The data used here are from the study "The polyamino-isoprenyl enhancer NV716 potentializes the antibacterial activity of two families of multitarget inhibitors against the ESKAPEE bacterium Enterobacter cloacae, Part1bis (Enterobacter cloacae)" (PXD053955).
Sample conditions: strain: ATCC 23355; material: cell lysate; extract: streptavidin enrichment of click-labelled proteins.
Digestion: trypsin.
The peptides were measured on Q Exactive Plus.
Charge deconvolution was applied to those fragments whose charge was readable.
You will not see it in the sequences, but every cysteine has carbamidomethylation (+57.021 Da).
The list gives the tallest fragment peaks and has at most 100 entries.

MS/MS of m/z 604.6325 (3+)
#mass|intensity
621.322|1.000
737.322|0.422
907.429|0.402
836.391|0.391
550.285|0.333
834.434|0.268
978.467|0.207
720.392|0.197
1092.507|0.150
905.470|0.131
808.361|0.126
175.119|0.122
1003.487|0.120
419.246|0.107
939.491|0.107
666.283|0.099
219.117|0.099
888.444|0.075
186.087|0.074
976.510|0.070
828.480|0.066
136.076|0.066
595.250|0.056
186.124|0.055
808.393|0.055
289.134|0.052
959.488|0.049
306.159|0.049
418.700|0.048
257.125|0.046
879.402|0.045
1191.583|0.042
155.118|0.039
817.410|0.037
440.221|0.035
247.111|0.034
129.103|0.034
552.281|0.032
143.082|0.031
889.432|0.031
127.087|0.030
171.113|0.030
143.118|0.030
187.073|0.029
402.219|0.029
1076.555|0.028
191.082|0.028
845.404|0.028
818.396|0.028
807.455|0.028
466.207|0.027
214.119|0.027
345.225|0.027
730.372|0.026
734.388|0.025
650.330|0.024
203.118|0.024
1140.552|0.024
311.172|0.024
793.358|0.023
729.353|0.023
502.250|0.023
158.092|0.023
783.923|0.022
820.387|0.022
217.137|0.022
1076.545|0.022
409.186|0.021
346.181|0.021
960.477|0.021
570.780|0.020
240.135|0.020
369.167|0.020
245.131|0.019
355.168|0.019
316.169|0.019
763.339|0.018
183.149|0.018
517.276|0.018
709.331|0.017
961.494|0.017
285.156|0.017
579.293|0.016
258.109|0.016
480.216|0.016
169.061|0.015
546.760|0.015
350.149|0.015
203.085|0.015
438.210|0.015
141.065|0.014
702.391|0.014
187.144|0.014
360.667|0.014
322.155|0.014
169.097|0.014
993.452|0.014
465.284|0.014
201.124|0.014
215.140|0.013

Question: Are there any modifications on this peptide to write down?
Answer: No reportable modification.

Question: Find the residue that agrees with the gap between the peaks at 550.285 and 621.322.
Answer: The match is alanine (A): gap 71.037, residue mass 71.037.

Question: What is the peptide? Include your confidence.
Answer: GEAAHEAAVAANVAMLMR, probability 99%

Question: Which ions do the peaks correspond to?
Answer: [(143.082, "AA internal"), (143.118, "AV-CO internal"), (158.092, "y1-NH3"), (169.061, "b2-H2O"), (171.113, "AV internal"), (175.119, "y1"), (186.087, "AN internal"), (186.124, "NV-CO internal"), (187.073, "b2"), (203.085, "AM internal"), (214.119, "NV internal"), (217.137, "ML-CO internal"), (245.131, "ML internal"), (257.125, "AAN internal"), (258.109, "b3"), (285.156, "ANV internal"), (289.134, "y2-NH3"), (306.159, "y2"), (316.169, "AML internal"), (369.167, "b8++"), (402.219, "y3-NH3"), (409.186, "EAAH internal"), (418.700, "b9++"), (419.246, "y3"), (438.210, "a5"), (466.207, "b5"), (546.760, "b12++"), (550.285, "y4"), (595.250, "b6"), (621.322, "y5"), (666.283, "b7"), (709.331, "a8"), (720.392, "y6"), (737.322, "b8"), (808.393, "a9"), (817.410, "y7-NH3"), (834.434, "y7"), (836.391, "b9"), (888.444, "y8-NH3"), (889.432, "y8-NH3 M+1"), (905.470, "y8"), (907.429, "b10"), (959.488, "y9-NH3"), (960.477, "y9-NH3 M+1"), (961.494, "y9-NH3 M+2"), (976.510, "y9"), (978.467, "b11"), (1092.507, "b12"), (1191.583, "b13")]

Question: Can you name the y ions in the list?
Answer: y1, y2, y3, y4, y5, y6, y7, y8 and y9.

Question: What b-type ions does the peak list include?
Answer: b2, b3, b5, b6, b7, b8, b9, b10, b11, b12 and b13.

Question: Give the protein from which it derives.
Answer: Anthranilate phosphoribosyltransferase (trpD, A0A6S5JSK4), residues 480 to 497.

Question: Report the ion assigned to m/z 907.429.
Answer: Ion: b10. m/z: 907.429. Corresponds to the first 10 residues (GEAAHEAAVA), charge 1+.